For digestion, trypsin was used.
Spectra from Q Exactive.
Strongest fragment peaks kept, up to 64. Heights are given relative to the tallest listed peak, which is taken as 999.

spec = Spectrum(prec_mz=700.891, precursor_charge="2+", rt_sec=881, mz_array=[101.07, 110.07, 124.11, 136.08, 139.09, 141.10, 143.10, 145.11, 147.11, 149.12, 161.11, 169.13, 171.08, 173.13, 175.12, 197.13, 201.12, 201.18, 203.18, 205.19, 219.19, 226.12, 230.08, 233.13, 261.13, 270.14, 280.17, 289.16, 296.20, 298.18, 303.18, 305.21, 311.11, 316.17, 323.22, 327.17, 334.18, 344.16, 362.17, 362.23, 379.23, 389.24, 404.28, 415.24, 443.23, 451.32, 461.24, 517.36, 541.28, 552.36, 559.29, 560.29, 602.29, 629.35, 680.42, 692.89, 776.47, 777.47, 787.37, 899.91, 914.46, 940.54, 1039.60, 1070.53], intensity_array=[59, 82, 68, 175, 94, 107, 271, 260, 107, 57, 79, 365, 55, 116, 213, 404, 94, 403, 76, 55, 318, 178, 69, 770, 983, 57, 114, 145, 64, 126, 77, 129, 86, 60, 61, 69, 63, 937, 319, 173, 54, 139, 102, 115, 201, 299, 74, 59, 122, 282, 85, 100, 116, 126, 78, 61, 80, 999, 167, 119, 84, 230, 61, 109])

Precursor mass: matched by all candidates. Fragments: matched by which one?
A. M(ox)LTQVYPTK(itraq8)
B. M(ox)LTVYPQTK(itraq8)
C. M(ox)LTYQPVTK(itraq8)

M(ox)LTVYPQTK(itraq8), candidate B. Matched b and y ions by option: 5 for A, 10 for B and 5 for C.

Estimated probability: 99%
Ion assignments:
ion	m/z
Q immonium	101.07
Y immonium	136.08
internal TV-CO	173.13
b2-CH4SO	197.13
internal TV	201.12
internal PQ	226.12
a2	233.13
b2	261.13
b3-CH4SO	298.18
tag ion	305.21
internal PQT	327.17
a3	334.18
b3-H2O	344.16
b3	362.17
y4++	389.24
b4-H2O	443.23
y1	451.32
b4	461.24
y2	552.36
y3	680.42
y4	777.47
y5	940.54
y6	1039.60